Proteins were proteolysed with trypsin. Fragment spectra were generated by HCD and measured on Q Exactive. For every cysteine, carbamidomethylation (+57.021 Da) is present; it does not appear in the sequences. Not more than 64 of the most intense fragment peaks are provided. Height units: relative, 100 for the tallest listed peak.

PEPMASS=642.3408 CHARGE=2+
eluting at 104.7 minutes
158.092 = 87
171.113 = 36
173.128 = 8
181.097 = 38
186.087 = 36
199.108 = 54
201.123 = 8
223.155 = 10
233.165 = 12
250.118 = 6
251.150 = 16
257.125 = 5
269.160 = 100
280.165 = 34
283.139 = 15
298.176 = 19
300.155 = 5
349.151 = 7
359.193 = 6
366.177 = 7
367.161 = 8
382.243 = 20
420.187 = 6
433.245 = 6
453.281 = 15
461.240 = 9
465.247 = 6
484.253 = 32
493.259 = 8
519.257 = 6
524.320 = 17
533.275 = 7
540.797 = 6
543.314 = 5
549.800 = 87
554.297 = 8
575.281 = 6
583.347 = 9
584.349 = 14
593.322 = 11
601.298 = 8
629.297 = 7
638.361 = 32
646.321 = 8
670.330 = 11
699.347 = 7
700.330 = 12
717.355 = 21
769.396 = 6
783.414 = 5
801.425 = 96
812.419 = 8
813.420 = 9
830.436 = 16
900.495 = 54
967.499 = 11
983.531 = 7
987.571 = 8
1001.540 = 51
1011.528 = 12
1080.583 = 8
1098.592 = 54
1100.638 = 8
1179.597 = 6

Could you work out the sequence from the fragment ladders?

The uncharged mass of the precursor at m/z 642.3408 (2+) is 1282.667 Da.

Reading the y ions from the C-terminus, with water plus a proton (19.018) as the start:
y2 269.160: +250.142 = perhaps H + L/I (order unknown)
y3 382.243: +113.083 = L/I
y4 453.281: +71.038 = A
y5 524.320: +71.039 = A
y6 638.361: +114.041 = N
y7 801.425: +163.064 = Y
y8 900.495: +99.070 = V
y9 1001.540: +101.045 = T
y10 1098.592: +97.052 = P
From the last y ion up to MH+: 185.08 = perhaps A + N, or G + Q (order unknown)

b series, read from the N-terminus, beginning at a proton (1.007):
b2 186.087: +185.080 = perhaps A + N, or G + Q (order unknown)
b3 283.139: +97.052 = P
b ion 646.321: +363.182 = unidentified residues

Reading, N- to C-terminus: [185.080]PTVYNAAL[250.142] (unresolved stretches are given as masses). Mass does not tell L from I, so L stands for either.

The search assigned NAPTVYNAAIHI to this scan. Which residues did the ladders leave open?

185.080 = NA (calculated 185.080)
250.142 = HI (calculated 250.143)
Calculated mass 1282.667 Da; observed 1282.667 Da.

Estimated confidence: confident
Annotated peaks: a2 = 158.092 | internal PT-CO = 171.113 | internal TV-CO = 173.128 | internal PT-H2O = 181.097 | b2 = 186.087 | internal PT = 199.108 | internal TV = 201.123 | y2-H2O = 251.150 | internal NAA = 257.125 | y2 = 269.160 | internal PTV-H2O = 280.165 | b3 = 283.139 | internal PTV = 298.176 | internal YNA = 349.151 | b4-H2O = 366.177 | b4-NH3 = 367.161 | y3 = 382.243 | internal YNAA = 420.187 | y4 = 453.281 | internal PTVY = 461.240 | b5-H2O = 465.247 | y5 = 524.320 | y10-H2O^2 = 540.797 | y10^2 = 549.800 | internal PTVYN = 575.281 | b6-NH3 = 629.297 | y6 = 638.361 | b6 = 646.321 | y7 = 801.425 | y8 = 900.495 | y9-H2O = 983.531 | y9 = 1001.540 | y10-H2O = 1080.583 | y10 = 1098.592